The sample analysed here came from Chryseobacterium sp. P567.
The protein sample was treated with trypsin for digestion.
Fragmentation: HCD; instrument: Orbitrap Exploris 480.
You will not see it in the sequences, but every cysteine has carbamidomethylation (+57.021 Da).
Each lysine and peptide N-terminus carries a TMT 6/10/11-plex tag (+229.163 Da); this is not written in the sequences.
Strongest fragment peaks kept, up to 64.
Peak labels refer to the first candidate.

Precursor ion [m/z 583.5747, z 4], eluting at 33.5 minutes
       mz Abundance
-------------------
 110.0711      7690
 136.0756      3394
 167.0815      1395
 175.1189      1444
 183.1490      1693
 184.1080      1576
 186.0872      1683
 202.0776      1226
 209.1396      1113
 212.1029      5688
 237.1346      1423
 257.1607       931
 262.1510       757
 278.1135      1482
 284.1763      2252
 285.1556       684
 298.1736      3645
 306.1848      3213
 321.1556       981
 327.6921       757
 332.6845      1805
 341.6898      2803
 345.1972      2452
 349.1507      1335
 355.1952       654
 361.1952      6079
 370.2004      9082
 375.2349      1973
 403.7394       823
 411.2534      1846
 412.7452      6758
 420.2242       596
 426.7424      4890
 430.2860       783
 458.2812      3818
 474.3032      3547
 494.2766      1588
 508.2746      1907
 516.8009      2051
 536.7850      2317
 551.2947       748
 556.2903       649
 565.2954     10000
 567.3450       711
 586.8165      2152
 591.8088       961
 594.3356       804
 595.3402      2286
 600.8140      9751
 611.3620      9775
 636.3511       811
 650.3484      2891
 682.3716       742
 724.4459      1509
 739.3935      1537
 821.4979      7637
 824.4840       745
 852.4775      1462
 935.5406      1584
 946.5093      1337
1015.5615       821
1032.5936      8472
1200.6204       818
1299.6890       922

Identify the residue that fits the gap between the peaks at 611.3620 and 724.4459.
Measured gap 113.0839 versus residue mass 113.0841: a match to leucine or isoleucine (L/I).

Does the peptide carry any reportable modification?
No, nothing to report.

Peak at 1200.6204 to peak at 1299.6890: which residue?
A gap of 99.0686 fits valine (V), residue mass 99.0684.

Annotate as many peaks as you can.
ion	m/z
y1	175.1189
y2	262.1510
y3	375.2349
y4	474.3032
y5	611.3620
y5 2+	306.1848
y6	724.4459
y7	821.4979
y7 2+	411.2534
y8	935.5406
y9	1032.5936
y9 2+	516.8009
b1	345.1972
b2	458.2812
b3	595.3402
b3 2+	298.1736
b4	682.3716
b4 2+	341.6898
b5	739.3935
b5 2+	370.2004
b6	852.4775
b6 2+	426.7424
b7 2+	508.2746
b8 2+	536.7850
b9 2+	565.2954
b10	1200.6204
b10 2+	600.8140
b11	1299.6890
b11 2+	650.3484
y5-NH3	594.3356
y9-NH3	1015.5615
b4-H2O 2+	332.6845
b5-H2O 2+	361.1952
b9-H2O 2+	556.2903
b10-H2O 2+	591.8088
a2	430.2860
a3	567.3450
a6	824.4840
PN-CO internal	184.1080
GGA internal	186.0872
HV-CO internal	209.1396
PN internal	212.1029
HV internal	237.1346
YGG internal	278.1135
GGAV internal	285.1556
YGGA internal	349.1507
imm. H	110.0711
imm. Y	136.0756

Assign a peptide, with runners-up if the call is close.
DLHSGLYGGAVPNPIHVLSR
Conf.: confident, 99%